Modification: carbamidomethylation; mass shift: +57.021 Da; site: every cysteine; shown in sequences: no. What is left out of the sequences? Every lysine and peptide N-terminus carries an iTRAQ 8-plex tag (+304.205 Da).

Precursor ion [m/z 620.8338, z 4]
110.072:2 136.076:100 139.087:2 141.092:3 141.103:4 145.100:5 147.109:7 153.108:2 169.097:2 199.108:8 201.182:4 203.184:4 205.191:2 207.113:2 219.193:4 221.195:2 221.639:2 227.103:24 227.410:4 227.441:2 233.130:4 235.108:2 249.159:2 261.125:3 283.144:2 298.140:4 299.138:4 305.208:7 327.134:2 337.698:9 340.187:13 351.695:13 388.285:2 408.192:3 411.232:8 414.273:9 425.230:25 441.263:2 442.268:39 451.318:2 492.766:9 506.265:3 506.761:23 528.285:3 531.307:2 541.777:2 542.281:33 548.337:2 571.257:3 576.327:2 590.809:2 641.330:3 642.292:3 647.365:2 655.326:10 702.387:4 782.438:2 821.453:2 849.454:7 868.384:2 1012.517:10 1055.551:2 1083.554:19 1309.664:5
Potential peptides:
* HPYFYAPELLYYAN(-nh3)K	75%
* something else	25%
Fragment assignments: 110.072 is imm(H), 136.076 is imm(Y), 141.103 is int(AP-CO), 169.097 is int(AP), 199.108 is int(PE-CO), 207.113 is int(YA-CO), 221.639 is b1^2, 227.103 is int(PE), 233.130 is int(PY-CO), 235.108 is int(YA), 261.125 is int(PY), 298.140 is int(APE), 299.138 is int(YY-CO), 327.134 is int(YY), 340.187 is int(PEL), 351.695 is b3^2, 408.192 is int(PYF), 414.273 is a1, 425.230 is b4^2, 442.268 is b1, 451.318 is y1, 506.761 is b5^2, 531.307 is y2-NH3, 542.281 is b6^2, 548.337 is y2, 571.257 is int(PYFY), 590.809 is b7^2, 642.292 is int(PYFYA), 655.326 is b8^2, 702.387 is b3, 782.438 is y4, 849.454 is b4, 1012.517 is b5, 1083.554 is b6, 1309.664 is b8

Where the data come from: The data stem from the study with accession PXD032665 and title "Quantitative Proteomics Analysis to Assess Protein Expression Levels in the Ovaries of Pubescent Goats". The sample comes from Capra hircus. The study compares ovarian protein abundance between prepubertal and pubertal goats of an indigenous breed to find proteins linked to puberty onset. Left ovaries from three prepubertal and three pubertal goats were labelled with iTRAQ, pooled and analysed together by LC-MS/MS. Sample details: strain: Anhui white goat; material: ovary; itraq mix: prepubertal and pubertal ovaries. enzyme=trypsin. Spectra from Q Exactive HF.